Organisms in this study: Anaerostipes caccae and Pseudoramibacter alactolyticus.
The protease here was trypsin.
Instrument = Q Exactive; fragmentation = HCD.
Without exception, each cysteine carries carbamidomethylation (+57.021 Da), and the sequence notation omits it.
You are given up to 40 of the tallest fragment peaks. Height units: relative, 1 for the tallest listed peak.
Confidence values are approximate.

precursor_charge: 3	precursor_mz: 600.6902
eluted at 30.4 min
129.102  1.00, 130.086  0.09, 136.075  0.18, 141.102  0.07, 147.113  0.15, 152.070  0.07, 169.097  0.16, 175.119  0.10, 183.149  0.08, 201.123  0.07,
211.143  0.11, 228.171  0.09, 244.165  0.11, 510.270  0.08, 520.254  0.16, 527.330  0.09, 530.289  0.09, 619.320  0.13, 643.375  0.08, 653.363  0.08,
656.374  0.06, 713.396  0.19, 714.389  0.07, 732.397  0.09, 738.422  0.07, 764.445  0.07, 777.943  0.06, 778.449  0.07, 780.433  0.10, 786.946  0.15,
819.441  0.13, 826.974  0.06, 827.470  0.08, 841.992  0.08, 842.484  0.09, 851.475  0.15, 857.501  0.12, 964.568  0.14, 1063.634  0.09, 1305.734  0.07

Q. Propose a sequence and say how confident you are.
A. VKPAVNQVLAHIANTPK
Est. probability: 0.99

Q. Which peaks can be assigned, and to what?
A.
* 129.10 = y1-H2O
* 130.09 = y1-NH3
* 147.11 = y1
* 211.14 = b2-NH3
* 228.17 = b2
* 244.17 = y2
* 510.27 = internal PAVNQ
* 530.29 = y5
* 643.38 = y6
* 653.36 = y12²⁺
* 738.42 = y14²⁺
* 777.94 = y15-H2O²⁺
* 778.45 = y15-H2O²⁺ iso1
* 780.43 = y7
* 786.95 = y15²⁺
* 827.47 = b16²⁺
* 841.99 = y16-H2O²⁺
* 842.48 = y16-NH3²⁺
* 851.48 = y8
* 964.57 = y9
* 1063.63 = y10
* 1305.73 = y12

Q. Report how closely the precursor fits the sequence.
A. Against the calculated m/z of 600.6879, the error is +3.9 ppm.